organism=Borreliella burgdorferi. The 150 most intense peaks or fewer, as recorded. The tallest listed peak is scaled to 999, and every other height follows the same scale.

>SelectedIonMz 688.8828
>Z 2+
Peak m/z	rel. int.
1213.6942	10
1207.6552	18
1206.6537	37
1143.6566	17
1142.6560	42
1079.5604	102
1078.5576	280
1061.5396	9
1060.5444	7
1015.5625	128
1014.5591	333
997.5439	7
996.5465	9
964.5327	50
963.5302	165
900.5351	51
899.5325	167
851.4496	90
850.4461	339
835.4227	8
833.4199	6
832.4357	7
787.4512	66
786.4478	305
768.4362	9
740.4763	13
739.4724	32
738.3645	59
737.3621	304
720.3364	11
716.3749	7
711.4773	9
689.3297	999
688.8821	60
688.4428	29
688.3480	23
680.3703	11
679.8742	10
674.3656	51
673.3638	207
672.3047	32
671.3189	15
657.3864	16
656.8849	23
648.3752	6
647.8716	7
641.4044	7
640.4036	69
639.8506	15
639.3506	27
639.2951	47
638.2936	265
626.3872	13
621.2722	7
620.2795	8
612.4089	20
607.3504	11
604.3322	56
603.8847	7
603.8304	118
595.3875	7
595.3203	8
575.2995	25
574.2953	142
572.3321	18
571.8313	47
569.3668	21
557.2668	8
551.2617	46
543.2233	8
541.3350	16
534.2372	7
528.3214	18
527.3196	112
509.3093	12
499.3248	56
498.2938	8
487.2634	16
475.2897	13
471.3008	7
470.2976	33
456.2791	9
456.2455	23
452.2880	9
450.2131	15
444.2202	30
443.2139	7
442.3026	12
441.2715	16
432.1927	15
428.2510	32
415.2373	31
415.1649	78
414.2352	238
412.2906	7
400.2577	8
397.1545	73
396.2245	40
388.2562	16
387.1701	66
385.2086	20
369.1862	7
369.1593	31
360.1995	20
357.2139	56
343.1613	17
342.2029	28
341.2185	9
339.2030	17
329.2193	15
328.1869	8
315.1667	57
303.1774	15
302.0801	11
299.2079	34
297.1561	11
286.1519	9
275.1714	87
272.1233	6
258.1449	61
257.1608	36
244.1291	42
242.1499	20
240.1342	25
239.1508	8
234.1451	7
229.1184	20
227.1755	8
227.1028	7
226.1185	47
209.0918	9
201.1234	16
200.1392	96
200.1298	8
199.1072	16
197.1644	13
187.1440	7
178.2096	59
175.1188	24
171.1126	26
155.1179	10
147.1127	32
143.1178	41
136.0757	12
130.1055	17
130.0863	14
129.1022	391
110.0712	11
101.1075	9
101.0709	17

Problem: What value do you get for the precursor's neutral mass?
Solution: The expression (m/z − 1.00728) × 2 evaluates to 1375.751 Da.

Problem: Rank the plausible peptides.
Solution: VAKDILVSTM[Oxidation]QR
Probability correct: 0.99
Not ruled out: none

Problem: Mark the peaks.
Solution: y1 at 175.1188 | y2 at 303.1774 | y3 at 450.2131 | y4 at 551.2617 | y5 at 638.2936 | y6 at 737.3621 | y6 2+ at 369.1862 | y7 at 850.4461 | y8 at 963.5302 | y9 at 1078.5576 | y10 at 1206.6537 | y10 2+ at 603.8304 | y11 2+ at 639.3506 | b2 at 171.1126 | b3 at 299.2079 | b4 at 414.2352 | b5 at 527.3196 | b6 at 640.4036 | b7 at 739.4724 | y2-NH3 at 286.1519 | y4-CH4SO at 487.2634 | y4-NH3 at 534.2372 | y5-CH4SO at 574.2953 | y5-H2O at 620.2795 | y5-NH3 at 621.2722 | y6-CH4SO at 673.3638 | y6-NH3 at 720.3364 | y7-CH4SO at 786.4478 | y7-H2O at 832.4357 | y7-NH3 at 833.4199 | y8-CH4SO at 899.5325 | y9-CH4SO at 1014.5591 | y9-H2O at 1060.5444 | y9-NH3 at 1061.5396 | y10-CH4SO at 1142.6560 | y10-CH4SO 2+ at 571.8313 | y10-NH3 2+ at 595.3203 | y11-CH4SO at 1213.6942 | y11-CH4SO 2+ at 607.3504 | b4-H2O at 396.2245 | b5-H2O at 509.3093 | a2 at 143.1178 | a5 at 499.3248 | a6 at 612.4089 | a7 at 711.4773 | precursor-CH4SO 2+ at 656.8849 | precursor-H2O 2+ at 679.8742 | precursor-NH3 2+ at 680.3703 | precursor 2+ at 688.8821 | internal-AK at 200.1392 | internal-DI-CO at 201.1234 | internal-IL at 227.1755 | internal-DI at 229.1184 | internal-KD at 244.1291 | internal-AKD at 315.1667 | internal-DIL at 342.2029 | internal-KDI at 357.2139 | internal-AKDI at 428.2510 | internal-DILV at 441.2715 | internal-KDIL at 470.2976 | Imm-Q at 101.0709 | Imm-K at 101.1075 | b4 isotope at 415.2373 | internal-KDIL isotope at 471.3008 | b5 isotope at 528.3214 | y10-CH4SO 2+ isotope at 572.3321 | y5-CH4SO isotope at 575.2995 | y10 2+ isotope at 604.3322 | y5 isotope at 639.2951 | y11 2+ isotope at 639.8506 | b6 isotope at 641.4044 | precursor-CH4SO 2+ isotope at 657.3864 | y6-CH4SO isotope at 674.3656 | y6 isotope at 738.3645 | b7 isotope at 740.4763 | y7-CH4SO isotope at 787.4512 | y7 isotope at 851.4496 | y8-CH4SO isotope at 900.5351 | y8 isotope at 964.5327 | y9-CH4SO isotope at 1015.5625 | y9 isotope at 1079.5604 | y10-CH4SO isotope at 1143.6566 | y10 isotope at 1207.6552

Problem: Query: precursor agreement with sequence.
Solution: m/z (calc) = 688.8819; error = +1.2 ppm.

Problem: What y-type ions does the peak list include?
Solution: y1, y2, y3, y4, y5, y6, y7, y8, y9, y10 and y11.

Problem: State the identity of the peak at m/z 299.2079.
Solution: m/z 299.2079 = b3; the first 3 residues (VAK), charge 1+.

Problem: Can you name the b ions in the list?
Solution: b2, b3, b4, b5, b6 and b7.